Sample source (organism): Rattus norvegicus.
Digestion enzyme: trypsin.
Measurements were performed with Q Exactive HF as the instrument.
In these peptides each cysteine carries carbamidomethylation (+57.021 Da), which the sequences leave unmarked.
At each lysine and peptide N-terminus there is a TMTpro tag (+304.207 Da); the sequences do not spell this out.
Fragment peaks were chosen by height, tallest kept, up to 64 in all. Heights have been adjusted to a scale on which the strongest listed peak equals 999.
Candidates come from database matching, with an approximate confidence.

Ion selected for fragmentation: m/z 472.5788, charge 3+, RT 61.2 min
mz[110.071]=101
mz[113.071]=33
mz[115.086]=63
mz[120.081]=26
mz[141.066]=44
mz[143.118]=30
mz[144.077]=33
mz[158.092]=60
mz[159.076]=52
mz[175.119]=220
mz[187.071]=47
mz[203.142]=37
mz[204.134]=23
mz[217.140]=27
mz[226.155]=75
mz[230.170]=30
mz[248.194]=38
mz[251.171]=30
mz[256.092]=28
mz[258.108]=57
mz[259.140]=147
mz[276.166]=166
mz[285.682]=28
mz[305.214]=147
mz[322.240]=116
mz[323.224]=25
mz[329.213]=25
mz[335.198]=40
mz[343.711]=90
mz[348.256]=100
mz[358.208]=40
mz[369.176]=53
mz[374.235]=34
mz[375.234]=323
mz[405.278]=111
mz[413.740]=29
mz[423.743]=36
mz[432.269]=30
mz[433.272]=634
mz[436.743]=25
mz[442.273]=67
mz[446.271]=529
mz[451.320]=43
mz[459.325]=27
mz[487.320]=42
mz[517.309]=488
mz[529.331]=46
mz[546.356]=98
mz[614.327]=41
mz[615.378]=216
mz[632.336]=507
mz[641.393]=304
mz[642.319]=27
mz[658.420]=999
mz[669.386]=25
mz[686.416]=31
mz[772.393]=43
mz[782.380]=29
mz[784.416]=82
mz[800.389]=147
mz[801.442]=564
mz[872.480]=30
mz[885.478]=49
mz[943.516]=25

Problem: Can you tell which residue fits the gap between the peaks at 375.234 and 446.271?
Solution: The distance between the peaks is 71.037, which fits the residue mass of alanine (A), 71.037.

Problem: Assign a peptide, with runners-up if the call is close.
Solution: {"QLS(ph)ADAAVTR": "firm, 99%"}

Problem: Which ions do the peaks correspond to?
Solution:
| m/z | ion |
|---|---|
| 158.092 | y1-NH3 |
| 159.076 | internal AD-CO |
| 175.119 | y1 |
| 187.071 | internal AD |
| 258.108 | internal ADA |
| 259.140 | y2-NH3 |
| 276.166 | y2 |
| 305.214 | tag ion |
| 358.208 | y3-NH3 |
| 375.234 | y3 |
| 405.278 | a1 |
| 433.272 | b1 |
| 446.271 | y4 |
| 517.309 | y5 |
| 529.331 | b2-NH3 |
| 546.356 | b2 |
| 614.327 | y6-H2O |
| 615.378 | b3-H3PO4 |
| 632.336 | y6 |
| 686.416 | b4-H3PO4 |
| 772.393 | y8-H3PO4 |
| 801.442 | b5-H3PO4 |
| 872.480 | b6-H3PO4 |
| 885.478 | y9-H3PO4 |
| 943.516 | b7-H3PO4 |

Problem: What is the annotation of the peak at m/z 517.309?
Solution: At m/z 517.309 the ion is y5, which denotes the last 5 residues (AAVTR), charge 1+.

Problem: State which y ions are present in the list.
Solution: y1, y2, y3, y4, y5 and y6.